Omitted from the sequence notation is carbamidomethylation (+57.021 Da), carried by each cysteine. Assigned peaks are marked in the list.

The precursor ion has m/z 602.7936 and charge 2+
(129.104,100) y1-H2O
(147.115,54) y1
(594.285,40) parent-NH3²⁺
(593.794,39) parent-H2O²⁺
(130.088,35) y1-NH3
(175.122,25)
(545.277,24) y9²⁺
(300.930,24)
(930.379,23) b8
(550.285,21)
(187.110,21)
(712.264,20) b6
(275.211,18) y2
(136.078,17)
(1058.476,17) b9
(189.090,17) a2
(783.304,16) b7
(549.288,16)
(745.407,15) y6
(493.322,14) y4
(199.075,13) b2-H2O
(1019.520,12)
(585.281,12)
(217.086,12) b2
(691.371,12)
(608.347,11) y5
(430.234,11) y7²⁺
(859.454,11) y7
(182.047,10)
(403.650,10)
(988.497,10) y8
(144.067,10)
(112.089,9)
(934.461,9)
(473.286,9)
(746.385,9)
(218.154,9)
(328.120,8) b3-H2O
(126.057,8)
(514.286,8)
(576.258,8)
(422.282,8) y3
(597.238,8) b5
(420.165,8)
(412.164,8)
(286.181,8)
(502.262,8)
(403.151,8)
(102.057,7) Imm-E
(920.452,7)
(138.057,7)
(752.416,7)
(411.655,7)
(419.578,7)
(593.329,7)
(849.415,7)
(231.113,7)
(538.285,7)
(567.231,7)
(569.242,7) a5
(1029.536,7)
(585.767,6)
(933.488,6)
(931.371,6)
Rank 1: DTENHDAFKK
Match probability: 0.99
Calculated mass: 1203.5520 Da
Precursor mass error: +17.1 ppm
Share of listed intensity explained: 58%
Backbone bonds with an ion: 9 of 9
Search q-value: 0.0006
Protein match: tRNA uridine(34) hydroxylase (trhO, A0A2R8A1M9)

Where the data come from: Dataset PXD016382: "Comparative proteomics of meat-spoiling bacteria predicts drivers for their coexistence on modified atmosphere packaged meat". The sample: material: bacterial cells; medium: meat simulation medium; time: exponential growth phase. Digestion was done with trypsin. Run on Q Exactive HF-X, fragmented with HCD.